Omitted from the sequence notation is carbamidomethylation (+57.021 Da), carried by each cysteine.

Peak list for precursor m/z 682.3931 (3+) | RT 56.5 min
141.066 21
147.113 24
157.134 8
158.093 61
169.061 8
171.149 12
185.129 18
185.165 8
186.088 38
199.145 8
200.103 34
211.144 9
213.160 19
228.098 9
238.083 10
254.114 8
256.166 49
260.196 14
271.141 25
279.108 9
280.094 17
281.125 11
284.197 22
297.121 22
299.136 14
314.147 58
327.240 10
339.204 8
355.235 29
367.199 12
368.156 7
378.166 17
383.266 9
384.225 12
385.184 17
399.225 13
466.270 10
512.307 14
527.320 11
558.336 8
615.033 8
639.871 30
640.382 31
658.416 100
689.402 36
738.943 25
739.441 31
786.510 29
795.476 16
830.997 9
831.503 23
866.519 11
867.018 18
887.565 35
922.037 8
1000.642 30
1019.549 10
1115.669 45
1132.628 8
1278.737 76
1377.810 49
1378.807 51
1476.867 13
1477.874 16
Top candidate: NAQAALVVYDLTKPTSLIK
Estimated confidence: 99%
Mods: none
Calculated mass: 2044.1568 Da
Bond coverage: 14 of 18
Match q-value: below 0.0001
Source protein: Uncharacterized protein (FUG_LOCUS407411, A0A2H3HRG5)
Position in protein: 85-103
Protein's organism: Gibberella zeae
Neutral mass: 2044.157 Da
Residues the ladder does not order: N1-A2, P14-L17
Ions assigned:
141.066 21 ?
147.113 24 y1
157.134 8 internal-AL-CO
158.093 61 a2
169.061 8 b2-NH3
171.149 12 internal-VV-CO
185.129 18 internal-AL
185.165 8 internal-LV-CO
186.088 38 b2
199.145 8 internal-VV
200.103 34 internal-AQ
211.144 9 ?
213.160 19 internal-LV
228.098 9 ?
238.083 10 ?
254.114 8 ?
256.166 49 internal-AAL
260.196 14 y2
271.141 25 internal-AQA
279.108 9 ?
280.094 17 ?
281.125 11 ?
284.197 22 internal-ALV
297.121 22 b3-NH3
299.136 14 ?
314.147 58 b3
327.240 10 ?
339.204 8 ?
355.235 29 internal-AALV
367.199 12 ?
368.156 7 b4-NH3
378.166 17 internal-VYD
383.266 9 internal-ALVV
384.225 12 internal-QAAL
385.184 17 b4
399.225 13 internal-PTSL
466.270 10 ?
512.307 14 internal-PTSLI
527.320 11 ?
558.336 8 y10++
615.033 8 ?
639.871 30 y11++
640.382 31 ?
658.416 100 y6
689.402 36 y12++
738.943 25 y13++
739.441 31 y13++ iso1
786.510 29 y7
795.476 16 y14++
830.997 9 y15++
831.503 23 ?
866.519 11 y16++
867.018 18 y16++ iso1
887.565 35 y8
922.037 8 y17-NH3++
1000.642 30 y9
1019.549 10 ?
1115.669 45 y10
1132.628 8 ?
1278.737 76 y11
1377.810 49 y12
1378.807 51 y12 iso1
1476.867 13 y13
1477.874 16 y13 iso1

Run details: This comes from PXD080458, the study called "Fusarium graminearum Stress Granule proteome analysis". The sample was prepared from Fusarium graminearum. Sample details: extract: stress granule-enriched fraction. The enzyme used for digestion was trypsin. Which instrument? Q Exactive.